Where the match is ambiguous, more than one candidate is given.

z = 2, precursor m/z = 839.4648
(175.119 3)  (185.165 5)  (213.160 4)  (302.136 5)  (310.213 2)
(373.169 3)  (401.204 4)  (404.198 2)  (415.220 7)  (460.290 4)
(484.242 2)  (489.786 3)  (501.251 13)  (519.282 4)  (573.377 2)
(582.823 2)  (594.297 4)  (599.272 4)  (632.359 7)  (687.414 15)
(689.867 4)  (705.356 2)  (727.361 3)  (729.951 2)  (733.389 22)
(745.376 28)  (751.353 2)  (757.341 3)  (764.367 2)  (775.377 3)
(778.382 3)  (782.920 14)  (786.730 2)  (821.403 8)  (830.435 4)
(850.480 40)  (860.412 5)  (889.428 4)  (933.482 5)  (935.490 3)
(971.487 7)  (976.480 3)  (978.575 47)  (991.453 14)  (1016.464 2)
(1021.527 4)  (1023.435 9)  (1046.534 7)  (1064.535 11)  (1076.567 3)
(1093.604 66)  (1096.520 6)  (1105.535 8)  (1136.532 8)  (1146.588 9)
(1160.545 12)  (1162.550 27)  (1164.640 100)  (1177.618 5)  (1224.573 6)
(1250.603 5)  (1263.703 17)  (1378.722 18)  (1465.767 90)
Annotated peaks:
  175.119 y1
  185.165 a2
  213.160 b2
  302.136 internal VSD
  401.204 internal VSDV
  415.220 b4
  460.290 y4
  489.786 y8^2+
  573.377 y5
  582.823 y10^2+
  632.359 y11^2+
  687.414 y6
  689.867 y12^2+
  733.389 y13^2+
  782.920 y14^2+
  850.480 y7
  978.575 y8
  1076.567 y9-17
  1093.604 y9
  1164.640 y10
  1263.703 y11
  1378.722 y12
  1465.767 y13
Assignment: IVSDVADKYNLSVVR (99%)
Mods: none
Elemental formula: C74H124N20O24
Calculated monoisotopic mass: 1676.9097 Da
Precursor error: +3.2 ppm
Explained intensity: 65%
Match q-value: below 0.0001
Measured neutral mass: 1676.915 Da

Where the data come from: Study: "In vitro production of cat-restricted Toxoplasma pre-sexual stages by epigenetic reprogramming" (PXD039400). Species in the dataset: Homo sapiens and Toxoplasma gondii RH. Experimental condition: strain: RH AP2XII-1 mAID / AP2XI-2 mAID; material: infected human foreskin fibroblast cells; genotype: AP2XII-1 and AP2XI-2 conditional double knockdown (auxin-inducible degron); treatment: indole-3-acetic acid (AP2 depletion); time: 48 h; medium: DMEM with 10% fetal bovine serum. The protease used was trypsin. The experiment used Q Exactive HF as its mass spectrometer.